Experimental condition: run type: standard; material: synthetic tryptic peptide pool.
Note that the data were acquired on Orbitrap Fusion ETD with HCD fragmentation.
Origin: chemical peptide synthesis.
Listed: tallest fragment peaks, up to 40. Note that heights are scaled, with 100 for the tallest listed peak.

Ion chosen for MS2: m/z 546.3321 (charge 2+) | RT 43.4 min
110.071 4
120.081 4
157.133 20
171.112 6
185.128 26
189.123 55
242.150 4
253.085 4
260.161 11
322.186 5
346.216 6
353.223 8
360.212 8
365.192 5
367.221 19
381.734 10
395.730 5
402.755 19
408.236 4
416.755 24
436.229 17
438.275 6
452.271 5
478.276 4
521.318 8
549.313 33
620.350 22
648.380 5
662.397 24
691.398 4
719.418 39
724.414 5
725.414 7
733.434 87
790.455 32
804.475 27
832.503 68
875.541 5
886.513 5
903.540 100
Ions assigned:
ion	m/z
Imm-H	110.071
a2	157.133
y2-H2O	171.112
b2	185.128
y2	189.123
y3-H2O	242.150
y3	260.161
b3	322.186
int(HNI)	365.192
b7²⁺	367.221
a4	408.236
b8²⁺	416.755
b4	436.229
b9²⁺	452.271
int(HNII)	478.276
a5	521.318
b5	549.313
b6	662.397
b7	733.434
b8	832.503
a9	875.541
b9-NH3	886.513
b9	903.540
Suggested sequence: IAHNIIAVALG
Assignment confidence: very high
PTMs: none; Calculated mass: 1090.6499 Da; Mass error: -0.2 ppm; Intensity explained: 72%; Peptide ends: one end was not made by the enzyme; Order taken from the database: I1-A2, L10-G11